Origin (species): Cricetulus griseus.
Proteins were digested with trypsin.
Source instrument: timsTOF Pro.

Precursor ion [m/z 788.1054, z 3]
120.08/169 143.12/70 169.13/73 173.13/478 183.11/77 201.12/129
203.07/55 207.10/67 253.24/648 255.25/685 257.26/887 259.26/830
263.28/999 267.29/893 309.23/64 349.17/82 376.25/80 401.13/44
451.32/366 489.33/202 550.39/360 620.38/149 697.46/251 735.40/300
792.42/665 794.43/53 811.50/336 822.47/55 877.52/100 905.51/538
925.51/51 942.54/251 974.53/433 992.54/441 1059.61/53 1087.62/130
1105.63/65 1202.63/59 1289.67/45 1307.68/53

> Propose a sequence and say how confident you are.
[TMTpro]-ALMDGLSLDSLMNFVK[TMTpro] (99%)

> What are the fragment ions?
F immonium at 120.08 | int. LS-CO at 173.13 | int. LS-H2O at 183.11 | int. LS at 201.12 | b1 at 376.25 | y1 at 451.32 | b2 at 489.33 | y2 at 550.39 | b3 at 620.38 | y3 at 697.46 | b4 at 735.40 | b5 at 792.42 | y4 at 811.50 | a6 at 877.52 | b6 at 905.51 | y5-NH3 at 925.51 | y5 at 942.54 | b7-H2O at 974.53 | b7 at 992.54 | b8-H2O at 1087.62 | b8 at 1105.63 | b9-H2O at 1202.63 | b10-H2O at 1289.67 | b10 at 1307.68

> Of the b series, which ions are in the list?
b1, b2, b3, b4, b5, b6, b7, b8 and b10.